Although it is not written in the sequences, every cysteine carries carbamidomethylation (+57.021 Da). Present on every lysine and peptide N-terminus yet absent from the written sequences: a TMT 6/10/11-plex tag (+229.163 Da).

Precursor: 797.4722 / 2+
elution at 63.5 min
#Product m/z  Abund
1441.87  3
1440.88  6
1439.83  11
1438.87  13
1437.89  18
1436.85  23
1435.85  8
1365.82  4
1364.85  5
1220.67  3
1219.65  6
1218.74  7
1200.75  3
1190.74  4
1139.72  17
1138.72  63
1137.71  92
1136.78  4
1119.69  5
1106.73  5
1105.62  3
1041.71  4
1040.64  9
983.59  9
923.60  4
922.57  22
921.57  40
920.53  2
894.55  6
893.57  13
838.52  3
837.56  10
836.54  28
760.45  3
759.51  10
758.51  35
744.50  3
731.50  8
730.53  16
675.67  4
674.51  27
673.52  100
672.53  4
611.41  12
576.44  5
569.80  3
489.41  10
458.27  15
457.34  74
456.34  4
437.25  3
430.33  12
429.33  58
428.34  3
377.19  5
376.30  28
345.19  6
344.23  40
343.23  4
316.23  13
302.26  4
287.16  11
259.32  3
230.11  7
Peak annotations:
a1 259.32
b1 287.16
a2 316.23
b2 344.23
y1 376.30
y1 iso1 377.19
a3 429.33
b3 457.34
b3 iso1 458.27
y2 489.41
y3 576.44
b5 611.41
y4 673.52
y4 iso1 674.51
a6 730.53
b6 758.51
b6 iso1 759.51
y5 836.54
y5 iso1 837.56
a7 893.57
b7 921.57
b7 iso1 922.57
y6 983.59
y7 1040.64
y7 iso1 1041.71
b9 1105.62
y8-H2O 1119.69
y8 1137.71
y8 iso1 1138.72
a10 1190.74
b10-H2O 1200.75
b10 1218.74
b10 iso1 1219.65
Best candidate: GGLPGFYPSIK, 99%
Modified residues: only the fixed ones
Molecular formula: C71[13C]8H122N14[15N]2O18
Precursor error: -2.1 ppm
Stretches of unproven order: none

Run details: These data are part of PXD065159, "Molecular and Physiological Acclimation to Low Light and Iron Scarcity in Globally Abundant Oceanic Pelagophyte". Organism of origin: Pelagomonas calceolata. Conditions of this sample: strain: CCMP1756; material: cells; medium: Aquil synthetic seawater; mixed conditions: iron replete, deplete and resupply at high and low light, day and night, plus pooled reference; fraction: 10. Protease used: trypsin. For these measurements the instrument was LTQ Orbitrap Velos and fragmentation was done by CID. Fragment masses are of low resolution, good to about 0.5 m/z.